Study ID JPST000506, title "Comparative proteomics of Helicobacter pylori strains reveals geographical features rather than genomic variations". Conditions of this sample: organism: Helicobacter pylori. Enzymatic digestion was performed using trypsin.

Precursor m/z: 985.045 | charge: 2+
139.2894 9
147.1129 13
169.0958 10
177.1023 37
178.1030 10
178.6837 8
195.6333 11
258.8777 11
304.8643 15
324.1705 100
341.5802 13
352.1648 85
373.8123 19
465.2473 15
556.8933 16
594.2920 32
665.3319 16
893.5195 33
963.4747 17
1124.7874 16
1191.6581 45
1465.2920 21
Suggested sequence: [Carbamidomethyl]-FFLEALNALGTTQFVLK (prob. 70%)
What each peak is:
- y1+, 147.11
- a1+, 177.10
- a2+, 324.17
- b2+, 352.16
- b3+, 465.25
- b4+, 594.29
- b5+, 665.33
- y8+, 893.52
- b8+, 963.47
- y11+, 1191.66